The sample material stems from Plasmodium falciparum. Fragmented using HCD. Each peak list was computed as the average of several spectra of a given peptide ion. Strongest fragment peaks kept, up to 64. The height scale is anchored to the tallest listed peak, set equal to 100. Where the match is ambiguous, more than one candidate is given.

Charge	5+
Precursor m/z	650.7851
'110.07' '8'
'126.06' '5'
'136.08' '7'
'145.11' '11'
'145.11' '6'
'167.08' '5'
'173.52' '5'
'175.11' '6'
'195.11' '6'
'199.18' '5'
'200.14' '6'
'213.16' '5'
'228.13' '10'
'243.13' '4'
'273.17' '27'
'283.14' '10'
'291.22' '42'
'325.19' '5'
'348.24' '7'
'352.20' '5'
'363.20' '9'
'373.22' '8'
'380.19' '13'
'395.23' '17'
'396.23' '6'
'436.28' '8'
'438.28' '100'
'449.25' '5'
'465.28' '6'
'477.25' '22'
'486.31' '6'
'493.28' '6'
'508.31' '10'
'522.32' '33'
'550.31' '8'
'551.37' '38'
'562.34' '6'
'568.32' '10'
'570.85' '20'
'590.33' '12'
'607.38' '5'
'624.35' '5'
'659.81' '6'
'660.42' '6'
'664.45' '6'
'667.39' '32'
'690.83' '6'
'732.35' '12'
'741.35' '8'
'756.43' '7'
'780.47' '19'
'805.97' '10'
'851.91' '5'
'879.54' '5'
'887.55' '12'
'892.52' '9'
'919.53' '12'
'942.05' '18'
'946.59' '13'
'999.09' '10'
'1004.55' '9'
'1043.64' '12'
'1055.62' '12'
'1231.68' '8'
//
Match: (itraq4)-QPPTVIVTNEPRPPLVINPPPANIIFK(itraq4) (0.99)
Calculated mass: 3248.8893 Da | Cleavages seen: 15 of 26
Fragment assignments:
y2	438.28
y1	291.22
y3	551.37
y8^2+	522.32
b5	667.39
b1	273.17
internal PPPAN	477.25
y9^2+	570.85
b6	780.47
b16^2+	942.05
internal PPTV	395.23
internal PPAN	380.19
y7	946.59
internal PPPANI	590.33
y8	1043.64
b18^2+	1055.62
y15^2+	887.55
cleaved tag	145.11
internal PPTVI	508.31
internal PAN	283.14
b4	568.32
internal IN	228.13
internal PPPA	363.20
b15^2+	892.52
b4-18	550.31
internal PRPPLV	660.42
internal PP	195.11
internal PANI	396.23
y9-17^2+	562.34
y4	664.45
internal PPANI	493.28
y7-17^2+	465.28
internal IN-28	200.14
b7	879.54
internal PPTVIV	607.38
internal VI	213.16